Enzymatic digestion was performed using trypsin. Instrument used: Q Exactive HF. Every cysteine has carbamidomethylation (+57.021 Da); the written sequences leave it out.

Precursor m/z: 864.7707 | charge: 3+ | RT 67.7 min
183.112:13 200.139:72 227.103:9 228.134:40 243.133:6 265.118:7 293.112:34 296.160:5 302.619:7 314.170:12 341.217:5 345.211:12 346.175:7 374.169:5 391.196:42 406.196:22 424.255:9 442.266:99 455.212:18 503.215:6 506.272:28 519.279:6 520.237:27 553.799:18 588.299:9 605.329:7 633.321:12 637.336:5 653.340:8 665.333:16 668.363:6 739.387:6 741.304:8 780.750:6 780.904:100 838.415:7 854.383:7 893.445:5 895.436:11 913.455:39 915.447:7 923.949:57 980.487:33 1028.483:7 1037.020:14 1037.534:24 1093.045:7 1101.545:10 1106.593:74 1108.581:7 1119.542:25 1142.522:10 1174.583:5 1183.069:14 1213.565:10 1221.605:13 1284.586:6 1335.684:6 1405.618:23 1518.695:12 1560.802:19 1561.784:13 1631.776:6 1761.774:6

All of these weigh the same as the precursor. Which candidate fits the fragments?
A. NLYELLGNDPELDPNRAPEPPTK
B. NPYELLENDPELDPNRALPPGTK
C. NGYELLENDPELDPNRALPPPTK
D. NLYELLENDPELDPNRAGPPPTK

Candidate A: NLYELLGNDPELDPNRAPEPPTK.

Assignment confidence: 99%
Identified fragments: 200.14: a2+ | 227.10: internal-PE | 228.13: b2+ | 243.13: internal-EL | 265.12: internal-YE-CO | 293.11: internal-YE | 296.16: internal-PPT | 345.21: y3+ | 374.17: b3-NH3+ | 391.20: b3+ | 406.20: internal-LYE | 424.26: y4-H2O+ | 442.27: y4+ | 455.21: internal-DPEL | 503.22: b4-NH3+ | 519.28: internal-LYEL | 520.24: b4+ | 553.80: y10++ | 605.33: a5+ | 633.32: b5+ | 665.33: internal-PNRAPE | 668.36: y6+ | 739.39: y7+ | 780.90: y14++ | 838.42: y15++ | 895.44: y16++ | 915.45: y17-NH3++ | 923.95: y17++ | 980.49: y18++ | 1037.02: y19++ | 1093.05: y20-NH3++ | 1101.55: y20++ | 1106.59: y10+ | 1174.58: y21-NH3++ | 1183.07: y21++ | 1221.61: y11+ | 1560.80: y14+